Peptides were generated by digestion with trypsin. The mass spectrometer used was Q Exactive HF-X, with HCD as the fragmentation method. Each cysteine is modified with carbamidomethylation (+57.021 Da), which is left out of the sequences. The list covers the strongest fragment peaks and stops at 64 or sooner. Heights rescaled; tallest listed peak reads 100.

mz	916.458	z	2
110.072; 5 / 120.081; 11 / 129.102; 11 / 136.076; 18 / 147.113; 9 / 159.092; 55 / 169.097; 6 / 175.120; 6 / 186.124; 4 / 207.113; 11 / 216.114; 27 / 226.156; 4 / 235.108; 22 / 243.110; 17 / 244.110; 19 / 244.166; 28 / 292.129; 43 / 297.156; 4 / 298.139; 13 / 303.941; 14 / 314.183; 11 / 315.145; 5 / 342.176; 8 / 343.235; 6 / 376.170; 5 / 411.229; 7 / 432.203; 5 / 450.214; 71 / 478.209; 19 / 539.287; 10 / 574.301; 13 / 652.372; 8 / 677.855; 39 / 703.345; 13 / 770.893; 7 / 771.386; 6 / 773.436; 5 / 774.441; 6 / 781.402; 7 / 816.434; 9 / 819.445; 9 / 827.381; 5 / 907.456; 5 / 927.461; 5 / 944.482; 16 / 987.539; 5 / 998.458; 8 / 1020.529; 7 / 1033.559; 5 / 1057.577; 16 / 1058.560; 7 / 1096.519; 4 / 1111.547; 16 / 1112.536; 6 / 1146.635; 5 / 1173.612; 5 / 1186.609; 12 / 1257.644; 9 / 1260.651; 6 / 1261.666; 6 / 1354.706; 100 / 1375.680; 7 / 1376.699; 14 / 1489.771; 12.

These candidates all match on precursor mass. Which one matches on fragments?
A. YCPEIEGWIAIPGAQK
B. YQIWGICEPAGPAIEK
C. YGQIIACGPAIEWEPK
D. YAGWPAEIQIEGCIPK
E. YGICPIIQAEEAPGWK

D, sequence YAGWPAEIQIEGCIPK. Matched fragment ions of the b and y series: 1 for A, 3 for B, 2 for C, 15 for D and 1 for E.

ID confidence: 0.99
Labelled peaks:
y1 147.113
y2 244.166
y5 574.301
y6 703.345
y7 816.434
y8 944.482
y9 1057.577
y10 1186.609
y11 1257.644
y12 1354.706
y12²⁺ 677.855
y13²⁺ 770.893
b2 235.108
b3 292.129
b4 478.209
y1-H2O 129.102
y2-H2O 226.156
y8-NH3 927.461
b10-NH3 1112.536
a2 207.113
a4 450.214
prec-H2O²⁺ 907.456
int PA 169.097
int GW-CO 216.114
int GW 244.110
int PAE 298.139
int AGW 315.145
imm. Y 136.076
imm. W 159.092